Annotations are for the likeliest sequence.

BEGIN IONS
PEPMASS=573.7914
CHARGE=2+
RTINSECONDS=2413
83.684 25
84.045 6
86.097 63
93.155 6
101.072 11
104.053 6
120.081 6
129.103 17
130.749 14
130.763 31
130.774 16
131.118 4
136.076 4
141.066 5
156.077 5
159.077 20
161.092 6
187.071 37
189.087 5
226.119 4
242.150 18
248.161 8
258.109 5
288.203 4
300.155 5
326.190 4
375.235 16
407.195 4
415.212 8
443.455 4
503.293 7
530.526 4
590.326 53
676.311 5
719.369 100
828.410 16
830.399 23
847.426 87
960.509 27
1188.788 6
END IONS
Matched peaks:
mz,ion
719.369,y6
847.426,y7
86.097,imm L/I
590.326,y5
187.071,b2
960.509,y8
830.399,y7-NH3
159.077,a2
242.150,int. LQ
375.235,y3
101.072,imm Q
415.212,y7-H2O²⁺
503.293,y4
84.045,imm E-H2O
258.109,int. QE
300.155,b3
288.203,y2
Candidates:
* GELQESQSRL (confidence 0.99)
Mods: none | Precursor error: +0.5 ppm | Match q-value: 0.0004 | Source protein: NF-kappa-B essential modulator (IKBKG, Q9Y6K9) | Position in protein: 151-160 | Species: Homo sapiens | Neutral mass: 1145.568 Da

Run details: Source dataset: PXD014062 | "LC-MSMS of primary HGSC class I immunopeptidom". The sample under study is from Homo sapiens. Which protease was used? None; the peptides were measured undigested. Instrument for these spectra: Q Exactive HF.